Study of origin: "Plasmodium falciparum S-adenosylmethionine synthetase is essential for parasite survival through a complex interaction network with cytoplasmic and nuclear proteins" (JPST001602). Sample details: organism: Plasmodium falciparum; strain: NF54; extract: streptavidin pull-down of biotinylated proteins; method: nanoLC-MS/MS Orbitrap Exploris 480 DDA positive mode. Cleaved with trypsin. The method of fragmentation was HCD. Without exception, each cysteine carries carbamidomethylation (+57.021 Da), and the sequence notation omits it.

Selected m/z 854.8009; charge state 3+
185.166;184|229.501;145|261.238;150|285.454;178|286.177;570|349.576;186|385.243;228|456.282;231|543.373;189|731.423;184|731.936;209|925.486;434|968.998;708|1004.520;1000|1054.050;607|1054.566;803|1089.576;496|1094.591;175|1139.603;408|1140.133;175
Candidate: TALVAVASGSEDVEYITVVDVLRR (0.90)
Modified residues: none; Error: +4.2 ppm; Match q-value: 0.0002; Measured neutral mass: 2561.381 Da
Marked peaks: b3 286.177, b4 385.243, b5 456.282, y4 543.373, y12^2 731.423, y16^2 925.486, y17^2 968.998, y18^2 1004.520, y19^2 1054.050, y20^2 1089.576